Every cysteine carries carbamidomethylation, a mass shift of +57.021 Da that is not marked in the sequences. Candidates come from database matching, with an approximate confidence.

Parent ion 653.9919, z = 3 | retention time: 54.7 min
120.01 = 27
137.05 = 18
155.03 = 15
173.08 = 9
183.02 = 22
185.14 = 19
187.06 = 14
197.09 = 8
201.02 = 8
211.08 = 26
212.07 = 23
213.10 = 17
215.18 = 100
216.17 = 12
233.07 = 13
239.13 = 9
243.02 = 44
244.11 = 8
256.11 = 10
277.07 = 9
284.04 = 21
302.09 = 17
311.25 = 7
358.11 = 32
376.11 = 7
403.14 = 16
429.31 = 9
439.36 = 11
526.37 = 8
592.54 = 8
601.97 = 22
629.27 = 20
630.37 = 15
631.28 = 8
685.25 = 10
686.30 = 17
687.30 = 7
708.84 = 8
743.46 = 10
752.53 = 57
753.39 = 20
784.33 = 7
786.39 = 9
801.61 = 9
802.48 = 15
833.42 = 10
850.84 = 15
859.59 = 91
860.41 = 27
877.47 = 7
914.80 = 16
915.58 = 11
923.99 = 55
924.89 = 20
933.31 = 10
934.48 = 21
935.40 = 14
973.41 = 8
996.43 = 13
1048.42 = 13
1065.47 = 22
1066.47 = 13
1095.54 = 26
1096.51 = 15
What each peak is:
y1 +K[Label:13C(6)15N(2)]	155.03
y2 +T	256.11
y3 +F	403.14
y5 +PE	629.27
y6 +G	686.30
y7 +F	833.42
y8 +T	934.48
y9 +M	1065.47
y10²⁺ +H	601.97
y12²⁺ +IT	708.84
y13²⁺ +S	752.53
y15²⁺ +DV	859.59
y16²⁺ +E	923.99
b2 +LE	243.02
b3 +D	358.11
y1-H2O	137.05
y2-NH3	239.13
y9-NH3	1048.42
y13-H2O²⁺	743.46
b8-H2O	877.47
b8-H2O²⁺	439.36
a2	215.18
imm(F)	120.01
y6 iso1	687.30
y8 iso1	935.40
y9 iso1	1066.47
Proposed sequence: LEDVSITHMTFGPEFTK[Label:13C(6)15N(2)]
P(correct): 99%
Modifications: a heavy SILAC label on K17 | Precursor error: -0.0 ppm | Intensity explained: 56% | Cleavages seen: 14 of 16 | Organism: Saccharomyces cerevisiae | Measured neutral mass: 1958.954 Da

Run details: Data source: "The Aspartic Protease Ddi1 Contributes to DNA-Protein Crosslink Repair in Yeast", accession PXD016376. The sample was taken from Saccharomyces cerevisiae. The sample: material: chromatin fraction. The peptides come from proteins digested with trypsin. Fragmentation: HCD; instrument: Orbitrap Fusion. Fragment tolerance: 0.5 m/z.